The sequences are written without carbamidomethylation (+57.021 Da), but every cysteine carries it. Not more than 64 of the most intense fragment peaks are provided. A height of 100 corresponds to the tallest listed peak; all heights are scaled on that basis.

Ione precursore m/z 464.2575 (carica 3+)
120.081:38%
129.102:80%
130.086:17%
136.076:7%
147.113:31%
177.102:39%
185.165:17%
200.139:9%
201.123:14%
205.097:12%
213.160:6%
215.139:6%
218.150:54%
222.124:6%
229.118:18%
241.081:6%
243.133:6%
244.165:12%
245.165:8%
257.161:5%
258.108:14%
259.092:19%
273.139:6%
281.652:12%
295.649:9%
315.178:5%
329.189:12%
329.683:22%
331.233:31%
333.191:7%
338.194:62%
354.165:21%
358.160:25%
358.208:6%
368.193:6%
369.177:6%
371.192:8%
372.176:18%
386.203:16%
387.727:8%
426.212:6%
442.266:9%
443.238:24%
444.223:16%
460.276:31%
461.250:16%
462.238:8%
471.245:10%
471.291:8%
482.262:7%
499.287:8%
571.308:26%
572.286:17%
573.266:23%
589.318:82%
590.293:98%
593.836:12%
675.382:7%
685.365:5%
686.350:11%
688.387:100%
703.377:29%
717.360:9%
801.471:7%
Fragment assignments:
m/z 147.113: y1
m/z 218.150: y2
m/z 331.233: y3
m/z 460.276: y4
m/z 589.318: y5
m/z 688.387: y6
m/z 801.471: y7
m/z 593.836: y10++
m/z 205.097: b2
m/z 333.191: b3
m/z 461.250: b4
m/z 590.293: b5
m/z 295.649: b5++
m/z 703.377: b6
m/z 129.102: y1-H2O
m/z 130.086: y1-NH3
m/z 200.139: y2-H2O
m/z 201.123: y2-NH3
m/z 442.266: y4-H2O
m/z 571.308: y5-H2O
m/z 315.178: b3-H2O
m/z 443.238: b4-H2O
m/z 444.223: b4-NH3
m/z 222.124: b4-H2O++
m/z 572.286: b5-H2O
m/z 573.266: b5-NH3
m/z 685.365: b6-H2O
m/z 686.350: b6-NH3
m/z 177.102: a2
m/z 675.382: a6
m/z 185.165: int. IV-CO
m/z 213.160: int. IV
m/z 215.139: int. EI-CO
m/z 229.118: int. VE
m/z 241.081: int. EE-H2O
m/z 243.133: int. EI
m/z 257.161: int. KQ
m/z 258.108: int. QE
m/z 259.092: int. EE
m/z 354.165: int. EEL-H2O
m/z 358.160: int. VEE
m/z 368.193: int. KQE-H2O
m/z 371.192: int. QEI
m/z 372.176: int. EEL
m/z 386.203: int. KQE
m/z 471.245: int. EIVE
m/z 499.287: int. KQEI
m/z 120.081: F immonium
Likeliest peptide: GFKQEIVEELAK 99%
Chemical formula: C63H103N15O20
Theoretical neutral mass: 1389.7504 Da
Precursor error: +0.2 ppm
Share of listed intensity explained: 84%
Observed mass: 1389.751 Da

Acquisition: Experimental condition: material: biological traces on historical clothing; extract: SDS-PAGE single band, trypsin digest. The sample was digested using trypsin. Spectrometer: Orbitrap Astral.